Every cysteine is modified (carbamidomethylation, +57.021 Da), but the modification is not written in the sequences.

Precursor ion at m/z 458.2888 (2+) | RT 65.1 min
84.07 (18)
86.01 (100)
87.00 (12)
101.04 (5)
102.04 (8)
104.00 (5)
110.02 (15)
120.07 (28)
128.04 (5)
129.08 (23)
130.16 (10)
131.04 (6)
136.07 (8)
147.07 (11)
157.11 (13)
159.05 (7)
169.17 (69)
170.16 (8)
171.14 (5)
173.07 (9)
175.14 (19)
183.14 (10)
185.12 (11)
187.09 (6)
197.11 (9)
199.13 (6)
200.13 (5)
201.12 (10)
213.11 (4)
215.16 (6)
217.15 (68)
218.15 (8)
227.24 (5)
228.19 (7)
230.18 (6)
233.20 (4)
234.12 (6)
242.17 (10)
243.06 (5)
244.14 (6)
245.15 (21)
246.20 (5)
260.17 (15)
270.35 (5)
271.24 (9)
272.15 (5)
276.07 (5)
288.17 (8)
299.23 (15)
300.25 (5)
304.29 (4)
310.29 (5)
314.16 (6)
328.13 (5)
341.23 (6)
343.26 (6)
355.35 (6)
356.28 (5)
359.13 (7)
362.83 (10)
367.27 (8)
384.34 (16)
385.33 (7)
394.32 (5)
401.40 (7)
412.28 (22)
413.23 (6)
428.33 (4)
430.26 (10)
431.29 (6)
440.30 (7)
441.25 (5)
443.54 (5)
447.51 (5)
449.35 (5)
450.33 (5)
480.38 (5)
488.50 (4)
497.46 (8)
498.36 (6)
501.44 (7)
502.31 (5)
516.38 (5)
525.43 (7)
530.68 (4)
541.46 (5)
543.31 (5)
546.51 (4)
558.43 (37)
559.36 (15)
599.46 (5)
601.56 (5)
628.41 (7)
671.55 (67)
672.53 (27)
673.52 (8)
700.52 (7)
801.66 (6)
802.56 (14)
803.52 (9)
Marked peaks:
  147.07 y1 +K
  260.17 y2 +I
  430.26 y4 +GL
  501.44 y5 +A
  558.43 y6 +G
  671.55 y7 +L
  802.56 y8 +M
  245.15 b2 +LM
  543.31 b6
  129.08 y1-H2O
  242.17 y2-H2O
  227.24 b2-H2O
  217.15 a2
  104.00 imm M
  559.36 y6 iso1
  672.53 y7 iso1
  803.52 y8 iso1
Leading candidate: LMLGAGLIK 0.65 / IMLGAGLIK 0.35

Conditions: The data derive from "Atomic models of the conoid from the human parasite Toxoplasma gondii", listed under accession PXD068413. organism=Toxoplasma gondii. Proteolytic enzyme: trypsin. Measured on Orbitrap Eclipse. MS2 resolution: low (0.5 m/z tolerance).